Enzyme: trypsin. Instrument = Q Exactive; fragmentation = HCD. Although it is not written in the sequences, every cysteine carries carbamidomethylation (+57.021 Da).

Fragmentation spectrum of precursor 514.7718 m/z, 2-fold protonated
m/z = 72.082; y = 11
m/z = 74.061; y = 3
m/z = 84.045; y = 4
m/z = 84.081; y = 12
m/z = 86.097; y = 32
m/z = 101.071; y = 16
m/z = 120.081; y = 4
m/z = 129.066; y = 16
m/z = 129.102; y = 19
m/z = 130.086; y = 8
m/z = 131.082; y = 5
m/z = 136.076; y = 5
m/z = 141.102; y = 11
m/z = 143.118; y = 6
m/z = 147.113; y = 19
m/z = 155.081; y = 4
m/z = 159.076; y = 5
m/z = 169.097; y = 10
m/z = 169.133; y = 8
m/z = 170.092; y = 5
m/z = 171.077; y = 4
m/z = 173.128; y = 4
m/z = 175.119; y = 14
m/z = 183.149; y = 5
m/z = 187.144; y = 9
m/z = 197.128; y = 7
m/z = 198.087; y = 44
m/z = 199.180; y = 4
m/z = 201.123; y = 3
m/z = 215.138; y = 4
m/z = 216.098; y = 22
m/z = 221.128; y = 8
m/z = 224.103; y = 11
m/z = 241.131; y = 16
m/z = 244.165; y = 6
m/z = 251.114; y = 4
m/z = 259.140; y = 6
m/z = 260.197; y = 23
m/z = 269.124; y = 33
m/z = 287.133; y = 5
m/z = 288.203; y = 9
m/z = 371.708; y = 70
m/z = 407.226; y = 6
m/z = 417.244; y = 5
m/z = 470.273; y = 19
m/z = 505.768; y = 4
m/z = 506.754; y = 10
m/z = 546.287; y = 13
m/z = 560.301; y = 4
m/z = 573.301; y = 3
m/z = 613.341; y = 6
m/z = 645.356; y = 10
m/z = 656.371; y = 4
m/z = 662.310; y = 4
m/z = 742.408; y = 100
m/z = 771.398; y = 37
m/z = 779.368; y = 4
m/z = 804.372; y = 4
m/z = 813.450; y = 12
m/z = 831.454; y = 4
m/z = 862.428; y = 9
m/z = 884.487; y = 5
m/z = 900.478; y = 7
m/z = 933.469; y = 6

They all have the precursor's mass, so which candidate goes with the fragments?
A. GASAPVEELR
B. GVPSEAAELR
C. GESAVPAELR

Option A: GASAPVEELR.

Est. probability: 0.99
Fragment assignments: 742.408 (y6), 371.708 (y6++), 198.087 (b3-H2O), 269.124 (b4-H2O), 86.097 (immonium L/I), 216.098 (b3), 101.071 (a2), 129.066 (b2), 175.119 (y1), 546.287 (y4), 813.450 (y7), 72.082 (immonium V), 141.102 (AP-CO internal), 169.097 (AP internal), 645.356 (y5), 288.203 (y2), 169.133 (PV-CO internal), 900.478 (y8), 197.128 (PV internal), 407.226 (y7++), 259.140 (a4), 159.076 (AS internal), 131.082 (AS-CO internal), 287.133 (b4), 417.244 (y3), 84.045 (immonium E-H2O), 505.768 (p-H2O++)